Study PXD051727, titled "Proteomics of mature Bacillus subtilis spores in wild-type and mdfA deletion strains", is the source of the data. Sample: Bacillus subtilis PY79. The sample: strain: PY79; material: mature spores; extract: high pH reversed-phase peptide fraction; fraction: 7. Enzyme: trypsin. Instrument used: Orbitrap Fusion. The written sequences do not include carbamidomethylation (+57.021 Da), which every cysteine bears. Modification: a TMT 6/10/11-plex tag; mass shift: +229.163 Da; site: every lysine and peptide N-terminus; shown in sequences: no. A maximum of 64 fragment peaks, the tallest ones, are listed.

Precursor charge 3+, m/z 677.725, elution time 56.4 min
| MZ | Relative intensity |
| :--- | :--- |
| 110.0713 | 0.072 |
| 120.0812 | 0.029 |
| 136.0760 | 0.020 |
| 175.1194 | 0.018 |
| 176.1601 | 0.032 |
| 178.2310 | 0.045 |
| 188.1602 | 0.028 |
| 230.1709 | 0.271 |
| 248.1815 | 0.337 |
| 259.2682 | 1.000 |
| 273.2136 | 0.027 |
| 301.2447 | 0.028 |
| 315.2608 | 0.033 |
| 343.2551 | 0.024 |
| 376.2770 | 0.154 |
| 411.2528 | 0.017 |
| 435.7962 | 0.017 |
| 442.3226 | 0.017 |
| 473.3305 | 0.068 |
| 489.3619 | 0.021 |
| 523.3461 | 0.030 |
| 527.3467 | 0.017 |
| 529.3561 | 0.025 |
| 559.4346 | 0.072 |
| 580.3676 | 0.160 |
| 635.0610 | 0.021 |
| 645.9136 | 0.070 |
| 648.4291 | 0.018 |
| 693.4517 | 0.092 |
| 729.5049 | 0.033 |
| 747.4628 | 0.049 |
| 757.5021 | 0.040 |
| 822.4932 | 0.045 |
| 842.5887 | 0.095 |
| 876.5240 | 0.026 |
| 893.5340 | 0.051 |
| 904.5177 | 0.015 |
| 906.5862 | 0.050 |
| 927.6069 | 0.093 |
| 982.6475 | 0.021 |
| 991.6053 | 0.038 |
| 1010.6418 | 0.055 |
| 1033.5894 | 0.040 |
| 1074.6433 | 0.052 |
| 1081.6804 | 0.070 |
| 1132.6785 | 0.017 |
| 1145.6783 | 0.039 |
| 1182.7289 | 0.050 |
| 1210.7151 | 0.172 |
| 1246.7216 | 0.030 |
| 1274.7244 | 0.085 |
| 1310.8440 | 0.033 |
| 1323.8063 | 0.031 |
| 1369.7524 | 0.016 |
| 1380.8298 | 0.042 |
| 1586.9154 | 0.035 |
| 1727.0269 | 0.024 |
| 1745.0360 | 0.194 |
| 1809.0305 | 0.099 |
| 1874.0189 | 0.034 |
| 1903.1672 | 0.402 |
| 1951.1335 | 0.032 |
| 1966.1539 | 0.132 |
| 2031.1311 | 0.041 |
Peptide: KM(+15.99)SIGM(+15.99)AELGFK
Probability: 0.90
Modifications: oxidation on M2 and oxidation on M6 | Molecular formula: C82[13C]12H158N17[15N]3O24S2 | Monoisotopic mass: 2030.1513 Da | Matched intensity: 26% | Backbone bonds with an ion: 8 of 11 | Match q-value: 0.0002 | Protein match: Probable tRNA-dihydrouridine synthase 2 (dus2, O31546) | Position in protein: 86-97 | Species: Bacillus subtilis | Precursor neutral mass: 2030.153 Da | Stretches of unproven order: K1-S3, I4-G5
Fragment ions:
mz,ion
376.2770,y1
523.3461,y2
580.3676,y3
693.4517,y4
822.4932,y5
893.5340,y6
411.2528,b3²⁺
991.6053,b5
1033.5894,y8-CH4SO
757.5021,b3-CH4SO
927.6069,b5-CH4SO
1074.6433,b6-CH4SO
1145.6783,b7-CH4SO
1274.7244,b8-CH4SO
559.4346,a1
120.0812,imm. F
230.1709,intact tag